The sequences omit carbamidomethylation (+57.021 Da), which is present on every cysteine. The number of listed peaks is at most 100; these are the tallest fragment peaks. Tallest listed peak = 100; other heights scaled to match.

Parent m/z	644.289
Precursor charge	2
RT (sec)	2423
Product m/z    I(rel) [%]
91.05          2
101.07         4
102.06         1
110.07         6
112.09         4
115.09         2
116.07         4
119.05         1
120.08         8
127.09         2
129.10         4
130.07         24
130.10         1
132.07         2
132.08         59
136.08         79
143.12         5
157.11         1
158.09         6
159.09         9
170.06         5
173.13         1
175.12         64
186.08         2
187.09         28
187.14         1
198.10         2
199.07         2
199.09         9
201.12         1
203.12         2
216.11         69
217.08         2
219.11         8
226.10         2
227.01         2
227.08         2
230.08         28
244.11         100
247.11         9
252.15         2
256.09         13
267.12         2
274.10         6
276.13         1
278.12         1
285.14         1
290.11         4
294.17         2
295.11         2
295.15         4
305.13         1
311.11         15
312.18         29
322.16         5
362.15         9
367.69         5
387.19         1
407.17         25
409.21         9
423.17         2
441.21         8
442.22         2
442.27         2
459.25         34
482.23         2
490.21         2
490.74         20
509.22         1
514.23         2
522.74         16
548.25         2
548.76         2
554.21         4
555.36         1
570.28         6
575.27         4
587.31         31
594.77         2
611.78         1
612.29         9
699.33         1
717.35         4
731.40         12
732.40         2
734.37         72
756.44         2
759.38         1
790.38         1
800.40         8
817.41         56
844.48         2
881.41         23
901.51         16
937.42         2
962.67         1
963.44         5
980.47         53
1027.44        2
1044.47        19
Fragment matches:
175.12: y(1) +R
312.18: y(2) +H
459.25: y(3) +F
587.31: y(4) +Q
734.37: y(5) +F
367.69: y(5)(2+)
881.41: y(6) +M(ox)
441.21: y(6)(2+)
1044.47: y(7) +Y
522.74: y(7)(2+)
244.11: b(2) +GW
407.17: b(3) +Y
554.21: b(4) +M(ox)
157.11: y(1)-18
158.09: y(1)-17
294.17: y(2)-18
295.15: y(2)-17
442.22: y(3)-17
570.28: y(4)-17
717.35: y(5)-17
817.41: y(6)-64
409.21: y(6)-64(2+)
980.47: y(7)-64
1027.44: y(7)-17
490.74: y(7)-64(2+)
514.23: y(7)-17(2+)
226.10: b(2)-18
490.21: b(4)-64
216.11: a(2)
612.29: parent-64(2+)
276.13: int FQ
285.14: int FH
311.11: int YM(ox)
423.17: int M(ox)FQ
101.07: immonium Q
110.07: immonium H
112.09: immonium R-17
120.08: immonium F
136.08: immonium Y
159.09: immonium W
Proposed sequence: GWYM(ox)FQFHR
Match confidence: firm
Close rivals: nothing close
PTMs: oxidation on M4; Calculated mass: 1286.5655 Da; Explained intensity: 71%; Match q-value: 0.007; Cleavage: one end was not made by the enzyme

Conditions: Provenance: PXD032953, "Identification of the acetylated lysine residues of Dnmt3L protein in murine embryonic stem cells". Organism of origin: Mus musculus. Sample conditions: strain: embryonic stem cells; material: FLAG immunoprecipitate, gel band near 50 kDa; extract: anti-FLAG immunoprecipitation, in-gel trypsin/LysC digest. The protein sample was treated with trypsin for digestion. Which instrument? Q Exactive.